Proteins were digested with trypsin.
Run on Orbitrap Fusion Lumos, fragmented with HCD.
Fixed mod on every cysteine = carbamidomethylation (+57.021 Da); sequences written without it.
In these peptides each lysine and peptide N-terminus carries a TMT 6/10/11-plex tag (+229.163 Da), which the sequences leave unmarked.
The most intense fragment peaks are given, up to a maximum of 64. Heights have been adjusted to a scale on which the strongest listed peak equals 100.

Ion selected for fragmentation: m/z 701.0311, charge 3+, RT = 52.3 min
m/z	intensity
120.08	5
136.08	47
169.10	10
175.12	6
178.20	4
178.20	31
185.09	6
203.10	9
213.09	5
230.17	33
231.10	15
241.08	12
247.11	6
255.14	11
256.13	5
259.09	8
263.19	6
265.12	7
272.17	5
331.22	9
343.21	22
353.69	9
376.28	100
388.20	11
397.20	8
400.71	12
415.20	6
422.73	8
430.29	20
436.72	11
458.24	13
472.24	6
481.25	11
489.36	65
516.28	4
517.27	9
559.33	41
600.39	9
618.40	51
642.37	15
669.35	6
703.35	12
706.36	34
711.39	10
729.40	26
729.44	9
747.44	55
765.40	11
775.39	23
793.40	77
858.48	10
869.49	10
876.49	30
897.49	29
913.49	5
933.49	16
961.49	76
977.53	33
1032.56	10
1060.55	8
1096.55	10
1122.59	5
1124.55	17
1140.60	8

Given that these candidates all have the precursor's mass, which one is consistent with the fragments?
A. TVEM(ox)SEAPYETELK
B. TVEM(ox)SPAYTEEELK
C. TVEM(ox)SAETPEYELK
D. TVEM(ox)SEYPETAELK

Answer: B, TVEM(ox)SPAYTEEELK. Ion types: b and y; matched: 8 for A, 14 for B, 8 for C and 8 for D.

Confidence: 0.99
Interpreted peaks: 136.08 imm(Y); 169.10 internal PA; 185.09 internal SP; 203.10 internal TE-CO; 213.09 internal TE-H2O; 230.17 whole tag; 231.10 internal TE; 241.08 internal EE-H2O; 247.11 internal YT-H2O; 256.13 internal SPA; 259.09 internal EE; 265.12 internal YT; 331.22 b1; 376.28 y1; 430.29 b2; 489.36 y2; 559.33 b3; 600.39 y3-H2O; 618.40 y3; 642.37 b4-CH4SO; 706.36 b4; 729.40 b5-CH4SO; 729.44 y4-H2O; 747.44 y4; 765.40 a5; 775.39 b5-H2O; 793.40 b5; 858.48 y5-H2O; 876.49 y5; 897.49 b7-CH4SO; 933.49 a7; 961.49 b7; 977.53 y6; 1060.55 b8-CH4SO; 1096.55 a8; 1122.59 y7-H2O; 1124.55 b8; 1140.60 y7